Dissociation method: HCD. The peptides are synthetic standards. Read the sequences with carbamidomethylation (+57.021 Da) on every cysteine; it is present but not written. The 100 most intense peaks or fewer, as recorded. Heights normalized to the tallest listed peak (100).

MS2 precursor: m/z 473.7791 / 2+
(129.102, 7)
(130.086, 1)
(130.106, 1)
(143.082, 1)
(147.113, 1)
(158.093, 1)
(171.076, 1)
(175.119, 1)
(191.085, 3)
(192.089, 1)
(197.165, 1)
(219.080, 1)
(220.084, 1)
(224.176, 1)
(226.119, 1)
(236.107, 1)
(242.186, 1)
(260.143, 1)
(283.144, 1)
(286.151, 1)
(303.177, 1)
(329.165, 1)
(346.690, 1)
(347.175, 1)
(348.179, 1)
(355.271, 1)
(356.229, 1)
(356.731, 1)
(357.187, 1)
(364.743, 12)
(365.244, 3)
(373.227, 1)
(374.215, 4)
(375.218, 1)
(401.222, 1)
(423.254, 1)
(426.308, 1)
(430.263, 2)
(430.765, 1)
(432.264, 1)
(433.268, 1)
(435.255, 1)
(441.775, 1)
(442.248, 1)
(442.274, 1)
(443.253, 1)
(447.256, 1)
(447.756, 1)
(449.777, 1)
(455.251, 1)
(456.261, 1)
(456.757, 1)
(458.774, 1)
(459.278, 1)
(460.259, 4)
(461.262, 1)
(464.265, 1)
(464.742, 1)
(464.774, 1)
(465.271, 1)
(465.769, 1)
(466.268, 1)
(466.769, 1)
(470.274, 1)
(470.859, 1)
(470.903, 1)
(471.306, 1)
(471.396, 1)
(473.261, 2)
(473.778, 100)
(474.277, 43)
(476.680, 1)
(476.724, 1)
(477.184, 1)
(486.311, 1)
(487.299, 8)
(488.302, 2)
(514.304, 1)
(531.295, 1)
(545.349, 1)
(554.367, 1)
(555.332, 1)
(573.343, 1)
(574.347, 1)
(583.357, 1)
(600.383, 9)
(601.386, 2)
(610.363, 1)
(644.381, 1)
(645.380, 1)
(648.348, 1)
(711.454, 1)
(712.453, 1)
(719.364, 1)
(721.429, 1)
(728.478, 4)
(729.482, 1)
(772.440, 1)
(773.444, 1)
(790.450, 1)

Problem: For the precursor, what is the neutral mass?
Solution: Multiplying (m/z − 1.00728) by 2 gives a neutral mass of 945.544 Da.

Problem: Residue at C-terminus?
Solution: R (arginine).

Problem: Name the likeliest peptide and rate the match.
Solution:
1. SMKLLAQR	99%

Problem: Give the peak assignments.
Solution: 158.093 -> y(1)-NH3, 175.119 -> y(1), 191.085 -> a(2), 192.089 -> a(2) 13C, 219.080 -> b(2), 220.084 -> b(2) 13C, 242.186 -> int(KL), 260.143 -> int(MK), 286.151 -> y(2)-NH3, 303.177 -> y(2), 329.165 -> b(3)-H2O, 347.175 -> b(3), 348.179 -> b(3) 13C, 355.271 -> int(KLL), 356.229 -> y(6)-NH3++, 356.731 -> y(6)-NH3++ 13C, 357.187 -> y(3)-NH3, 364.743 -> y(6)++, 365.244 -> y(6)++ 13C, 373.227 -> int(MKL), 374.215 -> y(3), 375.218 -> y(3) 13C, 426.308 -> int(KLLA), 430.263 -> y(7)++, 430.765 -> y(7)++ 13C, 432.264 -> a(4), 433.268 -> a(4) 13C, 442.248 -> b(4)-H2O, 443.253 -> b(4)-H2O 13C, 460.259 -> b(4), 461.262 -> b(4) 13C, 464.774 -> parent-H2O++, 470.274 -> y(4)-NH3, 473.778 -> parent++, 474.277 -> parent++ 13C, 486.311 -> int(MKLL), 487.299 -> y(4), 488.302 -> y(4) 13C, 545.349 -> a(5), 555.332 -> b(5)-H2O, 573.343 -> b(5), 574.347 -> b(5) 13C, 583.357 -> y(5)-NH3, 600.383 -> y(5), 601.386 -> y(5) 13C, 644.381 -> b(6), 645.380 -> b(6) 13C, 711.454 -> y(6)-NH3, 712.453 -> y(6)-NH3 13C, 728.478 -> y(6), 729.482 -> y(6) 13C, 772.440 -> b(7), 773.444 -> b(7) 13C